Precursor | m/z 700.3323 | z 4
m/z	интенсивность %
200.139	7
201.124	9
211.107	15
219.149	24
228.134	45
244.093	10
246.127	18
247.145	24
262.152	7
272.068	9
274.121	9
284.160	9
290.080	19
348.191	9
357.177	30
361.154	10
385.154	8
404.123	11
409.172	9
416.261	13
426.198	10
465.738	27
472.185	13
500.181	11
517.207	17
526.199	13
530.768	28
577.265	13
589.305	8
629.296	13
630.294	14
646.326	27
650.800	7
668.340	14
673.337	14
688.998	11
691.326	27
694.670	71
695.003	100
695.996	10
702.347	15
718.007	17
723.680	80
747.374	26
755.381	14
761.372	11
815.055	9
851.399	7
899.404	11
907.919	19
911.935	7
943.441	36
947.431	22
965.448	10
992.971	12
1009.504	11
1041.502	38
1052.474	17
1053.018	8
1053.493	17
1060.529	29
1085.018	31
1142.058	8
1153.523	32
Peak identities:
416.261 y3 +LQR
755.381 y6 +SHD
1060.529 y9 +PAH
530.768 y9++
907.919 y15++
943.441 y16++ +A
629.296 y16+++
992.971 y17++ +V
1041.502 y18++ +P
694.670 y18+++
1085.018 y19++ +S
723.680 y19+++
761.372 y20+++ +I
228.134 b2 +LN
357.177 b3 +E
517.207 b4 +C(cam)
630.294 b5 +I
899.404 y15-NH3++
1009.504 y18-CH4SO++
1053.018 y19-CH4SO++
211.107 b2-NH3
500.181 b4-NH3
200.139 a2
201.124 IS internal
244.093 NE internal
246.127 C(cam)I-CO internal
272.068 EC(cam)-H2O internal
274.121 C(cam)I internal
284.160 SPV internal
290.080 EC(cam) internal
361.154 C(cam)IS internal
404.123 NEC(cam) internal
695.003 y18+++ 13C
Suggested sequence: LNEC(cam)ISPVANEM(ox)NHLPAHSHDLQR
Confidence in the match: high
Mods: carbamidomethylation on C4 and oxidation on M12 | Bonds covered: 11 of 23 | Source protein: Nuclear autoantigen Sp-100 (SP100, P23497) | Location: 13-36 | Organism: Homo sapiens | Precursor neutral mass: 2797.300 Da | Residues whose order the peaks leave open: L1-N2, N10-L15, P16-H18, S19-D21, L22-R24

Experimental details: Material from Homo sapiens was analysed. Recorded for this sample: strain: U2OS; treatment: hydroxyurea; time: 2 h; extract: His10-SUMO-2 conjugate purification (denaturing). Enzymatic digestion was performed using trypsin. Precursors were fragmented using HCD.